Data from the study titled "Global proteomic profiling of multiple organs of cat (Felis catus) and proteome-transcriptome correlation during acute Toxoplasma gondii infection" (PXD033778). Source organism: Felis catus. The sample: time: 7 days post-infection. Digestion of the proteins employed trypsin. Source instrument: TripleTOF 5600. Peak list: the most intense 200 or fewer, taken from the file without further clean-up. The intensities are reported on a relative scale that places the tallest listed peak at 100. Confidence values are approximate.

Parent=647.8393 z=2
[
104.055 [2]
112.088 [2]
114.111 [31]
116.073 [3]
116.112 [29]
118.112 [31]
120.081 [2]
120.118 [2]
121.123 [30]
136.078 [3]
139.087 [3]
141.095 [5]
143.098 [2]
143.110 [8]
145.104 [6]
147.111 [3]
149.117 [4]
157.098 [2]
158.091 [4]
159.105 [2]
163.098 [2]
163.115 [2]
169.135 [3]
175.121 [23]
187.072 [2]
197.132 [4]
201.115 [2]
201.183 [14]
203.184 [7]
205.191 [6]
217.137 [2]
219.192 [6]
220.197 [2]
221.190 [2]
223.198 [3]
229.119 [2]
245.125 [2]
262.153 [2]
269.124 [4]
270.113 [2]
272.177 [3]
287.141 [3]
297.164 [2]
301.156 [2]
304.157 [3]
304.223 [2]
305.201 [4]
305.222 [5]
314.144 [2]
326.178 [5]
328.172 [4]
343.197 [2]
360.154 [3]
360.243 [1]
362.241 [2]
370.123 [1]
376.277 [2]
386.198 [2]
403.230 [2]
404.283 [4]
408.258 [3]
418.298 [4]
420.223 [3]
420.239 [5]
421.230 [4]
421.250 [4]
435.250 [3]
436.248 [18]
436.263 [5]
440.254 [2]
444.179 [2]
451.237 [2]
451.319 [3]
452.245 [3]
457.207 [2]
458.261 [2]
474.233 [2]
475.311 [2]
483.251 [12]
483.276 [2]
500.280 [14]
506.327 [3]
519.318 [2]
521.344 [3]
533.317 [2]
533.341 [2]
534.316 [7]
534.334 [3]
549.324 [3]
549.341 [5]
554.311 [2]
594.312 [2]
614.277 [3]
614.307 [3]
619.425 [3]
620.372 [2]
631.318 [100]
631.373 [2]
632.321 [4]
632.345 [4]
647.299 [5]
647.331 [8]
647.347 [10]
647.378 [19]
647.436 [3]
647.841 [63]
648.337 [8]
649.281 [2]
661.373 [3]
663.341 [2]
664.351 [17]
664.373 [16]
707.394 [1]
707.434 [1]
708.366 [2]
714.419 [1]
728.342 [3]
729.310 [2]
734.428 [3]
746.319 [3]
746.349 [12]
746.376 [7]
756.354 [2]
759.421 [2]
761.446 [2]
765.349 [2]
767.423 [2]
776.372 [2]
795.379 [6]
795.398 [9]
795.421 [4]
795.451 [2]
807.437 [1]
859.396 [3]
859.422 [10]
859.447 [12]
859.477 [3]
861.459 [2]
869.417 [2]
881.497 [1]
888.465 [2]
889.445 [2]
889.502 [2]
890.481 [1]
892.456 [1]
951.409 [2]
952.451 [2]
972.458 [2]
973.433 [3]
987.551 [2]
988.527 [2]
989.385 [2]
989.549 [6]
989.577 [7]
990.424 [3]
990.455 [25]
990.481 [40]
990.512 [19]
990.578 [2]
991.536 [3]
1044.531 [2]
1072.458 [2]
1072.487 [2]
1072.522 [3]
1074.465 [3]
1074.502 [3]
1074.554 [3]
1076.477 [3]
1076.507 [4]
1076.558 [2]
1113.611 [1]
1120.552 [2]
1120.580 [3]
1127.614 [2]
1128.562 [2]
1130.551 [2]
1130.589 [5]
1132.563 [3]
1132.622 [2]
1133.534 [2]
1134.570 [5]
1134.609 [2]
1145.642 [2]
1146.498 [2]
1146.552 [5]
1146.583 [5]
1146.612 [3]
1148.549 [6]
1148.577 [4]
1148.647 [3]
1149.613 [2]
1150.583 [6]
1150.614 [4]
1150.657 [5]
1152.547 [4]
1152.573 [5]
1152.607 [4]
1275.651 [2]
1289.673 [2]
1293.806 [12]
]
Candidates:
  (+304.21)-MIDMPVER (prob. 99%)
Modified residues: an iTRAQ 8-plex tag on the N-terminus; Chemical formula: C48[13C]7H95N14[15N]O16S2; Explained intensity: 42%; Organism: Felis catus; Order not shown by the fragments: none
Peak identities: 104.055 = M immonium, 112.088 = R-NH3 immonium, 114.111 = tag reporter, 116.112 = tag reporter, 118.112 = tag reporter, 120.118 = tag reporter, 121.123 = tag reporter, 158.091 = y1-NH3, 175.121 = y1, 287.141 = y2-NH3, 304.157 = y2, 360.154 = internal IDM, 386.198 = y3-NH3, 403.230 = y3, 408.258 = a1, 436.248 = b1, 457.207 = internal IDMP, 483.251 = y4-NH3, 500.280 = y4, 521.344 = a2, 549.341 = b2, 614.307 = y5-NH3, 631.318 = y5, 632.321 = y5 iso1, 647.841 = precursor++, 648.337 = precursor++ iso1, 664.373 = b3, 728.342 = y6-H2O, 729.310 = y6-NH3, 746.349 = y6, 795.398 = b4, 859.422 = y7, 892.456 = b5, 991.536 = b6, 1120.580 = b7